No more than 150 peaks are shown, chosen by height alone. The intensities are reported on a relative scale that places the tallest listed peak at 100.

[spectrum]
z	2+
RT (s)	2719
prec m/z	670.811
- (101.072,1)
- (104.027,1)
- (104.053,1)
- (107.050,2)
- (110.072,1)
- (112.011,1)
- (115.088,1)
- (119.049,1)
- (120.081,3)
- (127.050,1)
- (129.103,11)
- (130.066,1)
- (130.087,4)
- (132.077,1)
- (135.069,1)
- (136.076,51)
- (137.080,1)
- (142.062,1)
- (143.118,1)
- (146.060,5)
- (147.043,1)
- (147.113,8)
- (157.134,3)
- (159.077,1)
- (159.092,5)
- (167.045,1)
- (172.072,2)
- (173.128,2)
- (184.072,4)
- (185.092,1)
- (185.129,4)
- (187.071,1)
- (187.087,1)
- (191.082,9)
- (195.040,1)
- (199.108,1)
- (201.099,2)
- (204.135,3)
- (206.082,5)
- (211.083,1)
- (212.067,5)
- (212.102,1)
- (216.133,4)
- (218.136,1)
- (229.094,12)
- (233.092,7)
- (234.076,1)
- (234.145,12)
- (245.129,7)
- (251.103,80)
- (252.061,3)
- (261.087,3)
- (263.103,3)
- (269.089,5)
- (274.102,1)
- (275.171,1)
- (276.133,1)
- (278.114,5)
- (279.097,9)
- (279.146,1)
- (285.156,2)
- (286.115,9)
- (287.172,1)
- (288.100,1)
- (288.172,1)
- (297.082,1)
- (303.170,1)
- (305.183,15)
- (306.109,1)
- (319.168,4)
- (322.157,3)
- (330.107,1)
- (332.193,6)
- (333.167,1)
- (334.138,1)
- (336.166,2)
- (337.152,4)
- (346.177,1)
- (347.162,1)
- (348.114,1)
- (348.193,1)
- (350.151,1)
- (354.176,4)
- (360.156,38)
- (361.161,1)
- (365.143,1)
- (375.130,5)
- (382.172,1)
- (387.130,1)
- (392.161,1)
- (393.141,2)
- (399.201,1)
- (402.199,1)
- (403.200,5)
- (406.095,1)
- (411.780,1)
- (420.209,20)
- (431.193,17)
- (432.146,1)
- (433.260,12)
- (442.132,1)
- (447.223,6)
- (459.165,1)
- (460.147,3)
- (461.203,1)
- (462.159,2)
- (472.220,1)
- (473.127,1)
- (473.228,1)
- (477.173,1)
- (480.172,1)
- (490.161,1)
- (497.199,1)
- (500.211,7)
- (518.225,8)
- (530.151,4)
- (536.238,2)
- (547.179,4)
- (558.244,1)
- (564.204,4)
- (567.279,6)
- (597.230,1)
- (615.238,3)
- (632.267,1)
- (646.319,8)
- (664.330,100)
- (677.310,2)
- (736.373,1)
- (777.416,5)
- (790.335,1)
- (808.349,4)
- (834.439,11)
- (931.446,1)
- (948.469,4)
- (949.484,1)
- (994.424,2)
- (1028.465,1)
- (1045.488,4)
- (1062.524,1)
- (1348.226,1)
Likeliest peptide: DYNNGLPFDASK
Confidence in the match: very strong
Also possible: none close
Modifications: none
Matched intensity: 73%
Cleavages seen: 10 of 11
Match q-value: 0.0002
Source protein: Amino acid carrier (TPE_1876, S5ZVM0)
Neutral mass: 1339.607 Da
Fragment ions: 664.330 y(6), 251.103 a(2), 136.076 imm Y, 360.156 internal PFD, 420.209 y(4), 431.193 internal PFDA, 305.183 y(3), 234.145 y(2), 229.094 internal NN, 129.103 y(1)-H2O, 834.439 y(8), 286.115 internal NNG, 279.097 b(2), 518.225 internal PFDAS, 646.319 y(6)-H2O, 147.113 y(1), 245.129 internal PF, 567.279 y(5), 278.114 internal YN, 375.130 b(3)-H2O, 777.416 y(7), 130.087 y(1)-NH3, 564.204 b(5), 547.179 b(5)-NH3, 216.133 y(2)-H2O, 1045.488 y(10)-NH3, 263.103 internal FD, 120.081 imm F, 261.087 b(2)-H2O, 201.099 internal NN-CO, 285.156 internal NGL, 393.141 b(3), 172.072 internal NG, 287.172 y(3)-H2O, 159.077 internal AS, 931.446 y(9)-NH3, 365.143 a(3), 1062.524 y(10), 490.161 b(4)-NH3, 187.071 internal DA, 274.102 internal DAS, 288.172 y(3)-H2O M+1, 399.201 internal NNGL, 402.199 y(4)-H2O, 334.138 internal FDA, 361.161 internal PFD M+1, 137.080 imm Y M+1

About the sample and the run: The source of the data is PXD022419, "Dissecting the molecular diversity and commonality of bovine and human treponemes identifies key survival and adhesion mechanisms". Recorded for this sample: organism: Treponema pedis; material: cell pellet. Enzyme: trypsin. MS used: Q Exactive.